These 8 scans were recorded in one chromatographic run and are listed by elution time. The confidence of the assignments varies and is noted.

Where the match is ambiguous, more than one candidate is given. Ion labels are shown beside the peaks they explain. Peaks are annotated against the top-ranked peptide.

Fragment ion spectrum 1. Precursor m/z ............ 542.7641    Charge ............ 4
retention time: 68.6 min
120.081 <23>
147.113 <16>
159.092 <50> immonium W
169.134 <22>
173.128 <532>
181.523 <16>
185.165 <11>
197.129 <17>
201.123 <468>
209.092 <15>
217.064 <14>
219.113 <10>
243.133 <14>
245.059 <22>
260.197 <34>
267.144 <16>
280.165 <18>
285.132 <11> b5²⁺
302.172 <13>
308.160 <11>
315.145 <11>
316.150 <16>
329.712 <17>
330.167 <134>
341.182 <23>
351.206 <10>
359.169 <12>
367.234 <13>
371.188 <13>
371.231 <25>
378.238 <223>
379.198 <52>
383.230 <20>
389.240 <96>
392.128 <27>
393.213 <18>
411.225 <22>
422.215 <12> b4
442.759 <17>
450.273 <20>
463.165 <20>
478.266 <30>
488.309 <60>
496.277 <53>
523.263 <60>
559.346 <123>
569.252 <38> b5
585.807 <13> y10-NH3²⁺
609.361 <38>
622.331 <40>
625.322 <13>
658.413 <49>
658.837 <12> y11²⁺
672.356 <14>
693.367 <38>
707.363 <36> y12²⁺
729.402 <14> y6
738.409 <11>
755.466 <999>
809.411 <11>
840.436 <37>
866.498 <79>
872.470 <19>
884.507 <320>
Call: NHVAM[Oxidation]WPEQSDKWPTAVR
Reliability: outside chance

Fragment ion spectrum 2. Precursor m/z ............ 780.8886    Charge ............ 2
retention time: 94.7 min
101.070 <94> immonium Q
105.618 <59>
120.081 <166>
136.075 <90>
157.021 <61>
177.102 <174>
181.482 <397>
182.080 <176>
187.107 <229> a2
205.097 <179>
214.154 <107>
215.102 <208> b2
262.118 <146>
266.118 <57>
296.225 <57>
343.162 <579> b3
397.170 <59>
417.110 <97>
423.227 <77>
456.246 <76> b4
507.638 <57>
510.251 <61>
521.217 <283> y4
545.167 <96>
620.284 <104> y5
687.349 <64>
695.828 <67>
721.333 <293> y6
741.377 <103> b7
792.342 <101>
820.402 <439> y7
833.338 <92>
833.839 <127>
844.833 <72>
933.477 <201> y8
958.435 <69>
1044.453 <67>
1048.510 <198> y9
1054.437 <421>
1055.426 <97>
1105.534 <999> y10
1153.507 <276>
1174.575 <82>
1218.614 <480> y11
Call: DVQIGDIVTVGEC[Carbamidomethyl]R
Reliability: secure

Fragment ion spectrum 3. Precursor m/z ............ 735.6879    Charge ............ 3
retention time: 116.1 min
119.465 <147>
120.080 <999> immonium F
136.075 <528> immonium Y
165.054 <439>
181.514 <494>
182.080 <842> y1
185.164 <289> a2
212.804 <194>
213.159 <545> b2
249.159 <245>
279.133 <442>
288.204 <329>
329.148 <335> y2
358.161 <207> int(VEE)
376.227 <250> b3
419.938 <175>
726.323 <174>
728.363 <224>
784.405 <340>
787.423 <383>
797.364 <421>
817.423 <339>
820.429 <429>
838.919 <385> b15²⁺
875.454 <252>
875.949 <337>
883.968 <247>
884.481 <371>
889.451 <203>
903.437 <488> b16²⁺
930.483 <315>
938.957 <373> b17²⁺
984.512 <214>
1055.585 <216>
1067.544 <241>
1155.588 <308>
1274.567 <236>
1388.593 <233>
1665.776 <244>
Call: VLYIDIDIHHGDGVEEAFY
Reliability: probable

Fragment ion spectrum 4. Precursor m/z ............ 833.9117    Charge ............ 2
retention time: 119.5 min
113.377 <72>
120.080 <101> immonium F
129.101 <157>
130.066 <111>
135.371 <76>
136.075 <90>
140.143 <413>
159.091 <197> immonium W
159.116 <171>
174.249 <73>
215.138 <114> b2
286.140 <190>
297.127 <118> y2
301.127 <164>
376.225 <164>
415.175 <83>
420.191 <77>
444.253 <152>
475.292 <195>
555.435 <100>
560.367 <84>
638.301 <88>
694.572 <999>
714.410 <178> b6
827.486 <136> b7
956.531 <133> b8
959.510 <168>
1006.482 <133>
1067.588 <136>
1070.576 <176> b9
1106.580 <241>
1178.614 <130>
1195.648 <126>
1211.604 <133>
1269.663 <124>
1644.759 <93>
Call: LTKEEILENWNMF
Reliability: secure

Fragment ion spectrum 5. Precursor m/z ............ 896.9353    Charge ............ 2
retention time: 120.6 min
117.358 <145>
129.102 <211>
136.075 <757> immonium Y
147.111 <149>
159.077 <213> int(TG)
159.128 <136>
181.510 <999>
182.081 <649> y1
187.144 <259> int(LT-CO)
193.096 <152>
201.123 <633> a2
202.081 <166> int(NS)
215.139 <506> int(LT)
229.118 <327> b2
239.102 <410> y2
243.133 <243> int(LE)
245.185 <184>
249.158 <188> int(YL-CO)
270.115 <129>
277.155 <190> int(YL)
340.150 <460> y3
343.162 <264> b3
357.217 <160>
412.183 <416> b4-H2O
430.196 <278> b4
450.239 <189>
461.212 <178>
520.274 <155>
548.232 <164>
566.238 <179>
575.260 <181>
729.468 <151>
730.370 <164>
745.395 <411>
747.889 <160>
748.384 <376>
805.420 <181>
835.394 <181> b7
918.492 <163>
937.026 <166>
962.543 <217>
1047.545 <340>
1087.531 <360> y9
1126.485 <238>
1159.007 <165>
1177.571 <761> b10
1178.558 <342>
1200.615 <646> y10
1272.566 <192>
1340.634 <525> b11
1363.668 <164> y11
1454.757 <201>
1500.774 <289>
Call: DLNSYLEDKVYLTGY
Reliability: secure

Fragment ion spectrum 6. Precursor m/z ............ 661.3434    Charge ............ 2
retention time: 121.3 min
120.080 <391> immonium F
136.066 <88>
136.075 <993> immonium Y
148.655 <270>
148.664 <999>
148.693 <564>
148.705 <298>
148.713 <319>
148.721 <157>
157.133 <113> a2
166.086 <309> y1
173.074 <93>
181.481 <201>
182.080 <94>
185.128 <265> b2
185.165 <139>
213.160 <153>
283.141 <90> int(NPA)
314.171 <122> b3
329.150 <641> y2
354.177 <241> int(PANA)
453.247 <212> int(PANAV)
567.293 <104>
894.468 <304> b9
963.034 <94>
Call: AIELNPANAVYF
Reliability: probable

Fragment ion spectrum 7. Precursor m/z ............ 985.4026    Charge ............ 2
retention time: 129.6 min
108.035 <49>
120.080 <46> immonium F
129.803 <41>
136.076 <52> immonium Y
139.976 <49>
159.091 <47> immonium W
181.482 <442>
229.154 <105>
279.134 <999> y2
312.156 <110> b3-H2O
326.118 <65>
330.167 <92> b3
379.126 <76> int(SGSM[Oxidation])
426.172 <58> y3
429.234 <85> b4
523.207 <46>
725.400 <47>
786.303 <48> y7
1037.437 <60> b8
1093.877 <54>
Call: ISEVFDC[Carbamidomethyl]WFESGSM[Oxidation]PY
Reliability: probable

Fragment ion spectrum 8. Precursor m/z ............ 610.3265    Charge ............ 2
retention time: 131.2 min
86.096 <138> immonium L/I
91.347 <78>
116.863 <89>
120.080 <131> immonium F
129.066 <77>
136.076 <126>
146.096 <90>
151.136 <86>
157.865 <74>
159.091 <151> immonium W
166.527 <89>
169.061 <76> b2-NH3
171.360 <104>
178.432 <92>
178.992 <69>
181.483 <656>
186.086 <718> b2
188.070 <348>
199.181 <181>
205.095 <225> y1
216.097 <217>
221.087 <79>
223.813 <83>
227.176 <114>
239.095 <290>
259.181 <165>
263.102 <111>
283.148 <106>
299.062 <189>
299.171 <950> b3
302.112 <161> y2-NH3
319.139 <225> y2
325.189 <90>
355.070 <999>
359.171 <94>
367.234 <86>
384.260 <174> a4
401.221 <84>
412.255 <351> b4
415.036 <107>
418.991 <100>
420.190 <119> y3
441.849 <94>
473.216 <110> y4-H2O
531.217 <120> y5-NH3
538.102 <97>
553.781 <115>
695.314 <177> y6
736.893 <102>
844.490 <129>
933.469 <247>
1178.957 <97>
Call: GQLLIFGATNW
Reliability: secure

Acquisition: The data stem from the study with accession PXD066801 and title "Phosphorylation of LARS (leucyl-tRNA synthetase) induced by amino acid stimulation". Sample organism: Homo sapiens. The study asks which post-translational modifications leucyl-tRNA synthetase (LARS) acquires when cells are stimulated with amino acids, linked to its lysosomal, mTORC1-activating role. FLAG-tagged LARS expressed in HEK293T cells was affinity-purified after 24 h amino acid starvation or after 1 h amino acid restimulation, and the LARS gel band was analysed for phosphorylation. Proteins were cut into peptides with trypsin. Instrument for these spectra: Orbitrap Eclipse.